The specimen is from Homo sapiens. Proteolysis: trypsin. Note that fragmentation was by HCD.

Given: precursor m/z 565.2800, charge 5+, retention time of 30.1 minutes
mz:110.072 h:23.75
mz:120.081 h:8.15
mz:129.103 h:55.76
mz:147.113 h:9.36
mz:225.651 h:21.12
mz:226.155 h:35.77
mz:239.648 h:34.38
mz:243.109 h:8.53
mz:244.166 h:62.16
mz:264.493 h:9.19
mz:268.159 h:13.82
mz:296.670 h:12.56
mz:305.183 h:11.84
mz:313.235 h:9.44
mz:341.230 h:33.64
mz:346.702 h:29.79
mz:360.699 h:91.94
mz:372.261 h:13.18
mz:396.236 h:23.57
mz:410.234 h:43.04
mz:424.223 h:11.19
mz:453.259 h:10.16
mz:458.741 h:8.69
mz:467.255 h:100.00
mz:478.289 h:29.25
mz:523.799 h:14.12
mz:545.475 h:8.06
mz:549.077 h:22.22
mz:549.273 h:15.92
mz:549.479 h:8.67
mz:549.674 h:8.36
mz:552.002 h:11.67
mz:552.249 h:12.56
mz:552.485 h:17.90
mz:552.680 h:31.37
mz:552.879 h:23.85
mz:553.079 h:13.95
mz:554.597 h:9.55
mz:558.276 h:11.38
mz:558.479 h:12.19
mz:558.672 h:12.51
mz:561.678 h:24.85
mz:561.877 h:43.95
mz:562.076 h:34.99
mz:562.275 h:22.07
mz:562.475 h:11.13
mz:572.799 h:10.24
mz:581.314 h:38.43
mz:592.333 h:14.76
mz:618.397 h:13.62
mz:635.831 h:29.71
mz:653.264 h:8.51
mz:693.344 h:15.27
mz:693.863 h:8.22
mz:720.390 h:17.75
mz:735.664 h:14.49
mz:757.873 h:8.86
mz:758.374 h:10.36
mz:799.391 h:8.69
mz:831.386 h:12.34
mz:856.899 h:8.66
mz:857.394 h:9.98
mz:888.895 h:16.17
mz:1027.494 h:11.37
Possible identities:
1) RLAHGGQVNLDM[Oxidation]EDHRDEDFVKPK, 99%
Calculated monoisotopic mass: 2821.3566 Da
Intensity explained: 74%
Bond coverage: 16 of 23
From protein: NSFL1 cofactor p47 (NSFL1C, Q9UNZ2)
Organism: Homo sapiens
Neutral mass: 2821.364 Da
Order not fixed by the main ion series: R1-A3, H15-D19, F20-V21
Explained peaks: b9++ = 467.255 | b7++ = 360.699 | y2 = 244.166 | y1-H2O = 129.103 | parent-NH3^5 = 561.877 | b8++ = 410.234 | b11++ = 581.314 | y2-H2O = 226.155 | parent-NH3^5 13C = 562.076 | b4++ = 239.648 | b3 = 341.230 | y10++ = 635.831 | b4 = 478.289 | parent-H2O^5 = 561.678 | imm. H = 110.072 | parent-NH3^5 13C2 = 562.275 | b7 = 720.390 | y14++ = 888.895 | y11++ = 693.344 | b6 = 592.333 | b19+++ = 735.664 | b10++ = 523.799 | b5++ = 268.159 | y5 = 618.397 | y3 = 372.261 | b6++ = 296.670 | y13++ = 831.386 | y10+++ = 424.223 | parent-NH3^5 13C3 = 562.475 | y12++ 13C = 758.374 | b11-NH3++ = 572.799 | y14-CH4SO++ 13C = 857.394 | y13+++ = 554.597 | a3 = 313.235 | y1 = 147.113 | y12++ = 757.873 | b9-NH3++ = 458.741 | y13-CH4SO++ = 799.391 | y14-CH4SO++ = 856.899 | internal-GGQ = 243.109 | imm. F = 120.081